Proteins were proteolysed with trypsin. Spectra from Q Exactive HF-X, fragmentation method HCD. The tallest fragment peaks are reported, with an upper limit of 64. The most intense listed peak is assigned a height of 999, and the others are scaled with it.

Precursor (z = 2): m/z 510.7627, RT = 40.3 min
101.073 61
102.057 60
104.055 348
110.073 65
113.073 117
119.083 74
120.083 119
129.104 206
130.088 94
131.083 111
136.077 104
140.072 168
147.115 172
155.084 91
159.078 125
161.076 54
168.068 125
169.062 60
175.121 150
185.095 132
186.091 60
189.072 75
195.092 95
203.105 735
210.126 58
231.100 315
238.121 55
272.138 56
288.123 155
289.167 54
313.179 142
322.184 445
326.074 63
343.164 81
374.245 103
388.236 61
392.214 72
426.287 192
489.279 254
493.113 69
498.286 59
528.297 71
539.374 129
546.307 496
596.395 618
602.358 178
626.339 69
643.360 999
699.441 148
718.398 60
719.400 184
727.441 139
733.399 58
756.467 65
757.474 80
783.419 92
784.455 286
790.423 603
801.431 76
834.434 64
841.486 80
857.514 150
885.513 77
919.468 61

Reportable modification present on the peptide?
No reportable modification.

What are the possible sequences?
#1 TEGMLDNIK (prob. 99%)

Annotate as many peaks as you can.
a2 (203.105), y7 (790.423), imm. M (104.055), b2 (231.100), y1-H2O (129.104), y5 (602.358), y1 (147.115), b3 (288.123), y3 (374.245), y1-NH3 (130.088), int. LDN (343.164), y8 (919.468), imm. E (102.057), y6 (733.399)
Further peaks fit a co-eluting peptide: RVIGIGMGTPGTVNR, charge 3, m/z 509.96; its peaks: y1 (175.121), y2 (289.167), y3 (388.236), b4 (426.287), b5 (539.374), y5 (546.307), b6 (596.395), y6 (643.360), b7 (727.441), b8 (784.455), y8 (801.431), b9 (885.513)